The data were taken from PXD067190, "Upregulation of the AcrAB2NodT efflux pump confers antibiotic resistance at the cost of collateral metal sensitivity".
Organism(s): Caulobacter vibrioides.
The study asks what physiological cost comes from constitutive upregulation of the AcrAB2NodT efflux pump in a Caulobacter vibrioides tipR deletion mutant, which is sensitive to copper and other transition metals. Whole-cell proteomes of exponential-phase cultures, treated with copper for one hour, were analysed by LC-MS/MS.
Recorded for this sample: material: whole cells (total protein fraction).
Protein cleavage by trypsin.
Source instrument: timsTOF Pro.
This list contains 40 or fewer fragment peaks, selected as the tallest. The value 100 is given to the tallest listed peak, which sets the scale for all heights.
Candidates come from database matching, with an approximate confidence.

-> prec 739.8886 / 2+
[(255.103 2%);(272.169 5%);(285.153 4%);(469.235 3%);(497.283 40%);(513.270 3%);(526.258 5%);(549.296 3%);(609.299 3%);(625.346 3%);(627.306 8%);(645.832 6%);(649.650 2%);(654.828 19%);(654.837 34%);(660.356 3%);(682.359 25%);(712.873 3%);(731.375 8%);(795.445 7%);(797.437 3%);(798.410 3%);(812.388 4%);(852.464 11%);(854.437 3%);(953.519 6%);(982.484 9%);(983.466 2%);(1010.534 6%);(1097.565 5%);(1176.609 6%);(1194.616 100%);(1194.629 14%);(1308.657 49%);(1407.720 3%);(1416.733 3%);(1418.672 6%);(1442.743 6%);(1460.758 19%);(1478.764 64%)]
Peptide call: AVNPSGTGLGQPGAPR
Assignment confidence: very strong
Modifications: none | Formula: C62H103N21O21 | Monoisotopic mass: 1477.7637 Da | Cleavages seen: 12 of 15 | Source protein: TonB-dependent receptor (CC_0210, Q9ABL7) | Organism: Caulobacter vibrioides | Observed mass: 1477.763 Da | Termini: one end was not made by the enzyme
Ions assigned: y2 +PR = 272.17; y5 +PGA = 497.28; y6 +Q = 625.35; y7 +G = 682.36; y8 +L = 795.45; y9 +G = 852.46; y10 +T = 953.52; y11 +G = 1010.53; y12 +S = 1097.57; y12²⁺ = 549.30; y13 +P = 1194.62; y14 +N = 1308.66; y14²⁺ = 654.84; y15 +V = 1407.72; b3 +AVN = 285.15; b5 +PS = 469.24; b6 +G = 526.26; b7 +T = 627.31; b10 +GLG = 854.44; b11 +Q = 982.48; y13-H2O = 1176.61; y14-H2O²⁺ = 645.83; b7-H2O = 609.30; prec-NH3²⁺ = 731.38; prec = 1478.76